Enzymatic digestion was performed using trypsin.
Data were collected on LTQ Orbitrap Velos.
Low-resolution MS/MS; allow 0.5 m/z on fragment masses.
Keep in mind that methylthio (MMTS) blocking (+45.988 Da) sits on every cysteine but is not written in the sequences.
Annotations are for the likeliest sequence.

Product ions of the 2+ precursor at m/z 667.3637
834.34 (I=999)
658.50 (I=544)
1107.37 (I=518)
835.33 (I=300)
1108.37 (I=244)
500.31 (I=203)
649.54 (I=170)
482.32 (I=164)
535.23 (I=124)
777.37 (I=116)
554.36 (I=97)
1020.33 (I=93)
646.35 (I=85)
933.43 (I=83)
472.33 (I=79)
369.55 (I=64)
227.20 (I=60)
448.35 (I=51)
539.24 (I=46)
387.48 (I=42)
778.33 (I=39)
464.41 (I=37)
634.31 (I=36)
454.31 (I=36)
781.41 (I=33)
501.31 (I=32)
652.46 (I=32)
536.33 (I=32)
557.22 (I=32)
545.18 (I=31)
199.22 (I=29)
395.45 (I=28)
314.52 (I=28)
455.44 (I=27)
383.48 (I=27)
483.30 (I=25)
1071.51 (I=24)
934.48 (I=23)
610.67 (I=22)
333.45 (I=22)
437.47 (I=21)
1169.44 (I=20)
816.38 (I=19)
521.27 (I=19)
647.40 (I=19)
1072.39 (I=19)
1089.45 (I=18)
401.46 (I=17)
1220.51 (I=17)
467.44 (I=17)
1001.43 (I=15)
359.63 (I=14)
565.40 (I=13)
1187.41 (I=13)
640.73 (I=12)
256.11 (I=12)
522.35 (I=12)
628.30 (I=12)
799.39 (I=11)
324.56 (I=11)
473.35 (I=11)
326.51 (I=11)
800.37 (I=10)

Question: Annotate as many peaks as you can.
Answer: 199.22 a2 | 227.20 b2 | 448.35 y4 | 472.33 a5 | 482.32 b5-H2O | 483.30 b5-H2O 13C | 500.31 b5 | 501.31 b5 13C | 535.23 y5 | 536.33 y5 13C | 539.24 b6-H2O | 554.36 y11^2 | 557.22 b6 | 646.35 y6-H2O | 647.40 y6-H2O 13C | 652.46 b7-H2O | 658.50 precursor-H2O^2 | 777.37 y7 | 778.33 y7 13C | 781.41 b8-H2O | 799.39 b8 | 816.38 y8-H2O | 834.34 y8 | 835.33 y8 13C | 933.43 y9 | 934.48 y9 13C | 1020.33 y10 | 1071.51 b11-NH3 | 1072.39 b11-NH3 13C | 1107.37 y11 | 1108.37 y11 13C

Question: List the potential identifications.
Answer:
1) ILSSVGIESDSVK (99%)